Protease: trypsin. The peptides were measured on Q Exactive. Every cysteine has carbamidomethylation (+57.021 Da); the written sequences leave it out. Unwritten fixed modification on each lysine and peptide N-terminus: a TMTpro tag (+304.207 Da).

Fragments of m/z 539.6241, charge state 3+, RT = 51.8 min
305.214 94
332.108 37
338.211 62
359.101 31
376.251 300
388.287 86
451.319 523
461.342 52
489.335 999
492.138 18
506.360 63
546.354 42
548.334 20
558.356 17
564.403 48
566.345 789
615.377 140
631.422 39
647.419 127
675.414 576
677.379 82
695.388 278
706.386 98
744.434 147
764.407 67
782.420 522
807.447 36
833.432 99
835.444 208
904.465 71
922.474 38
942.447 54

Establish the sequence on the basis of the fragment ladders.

Precursor m/z 539.6241, charge 3+, neutral mass 1615.850 Da.

The y ladder begins at 19.018 (water plus a proton) and is read from the C-terminus:
y1 451.319: +432.301 = K(+304.21)
y2 566.345: +115.026 = D
y3 695.388: +129.043 = E
y4 782.420: +87.032 = S
y5 942.447: +160.027 = C(+57.02)
Mass difference, last y ion to MH+: 674.41 = an open gap

b ions read from the N-terminal end; the starting point is a proton (1.007):
b1 376.251: +375.244 = A with the terminal +304.21
b2 489.335: +113.084 = L/I
b3 675.414: +186.079 = W
b4 835.444: +160.030 = C(+57.02)
b5 922.474: +87.030 = S
Gap between the last b ion and the whole peptide (MH+, less water): 676.37 = an open gap

For the matched peptide, ALWCSEDK, the calculated mass is 1615.853 Da. Caveat: nothing in these steps tells L from I.

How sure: 99%
Ions assigned: 305.214 [cleaved tag], 332.108 [SED internal], 376.251 [b1], 451.319 [y1], 461.342 [a2], 489.335 [b2], 492.138 [CSED internal], 548.334 [y2-H2O], 566.345 [y2], 647.419 [a3], 675.414 [b3], 677.379 [y3-H2O], 695.388 [y3], 764.407 [y4-H2O], 782.420 [y4], 807.447 [a4], 835.444 [b4], 904.465 [b5-H2O], 922.474 [b5], 942.447 [y5]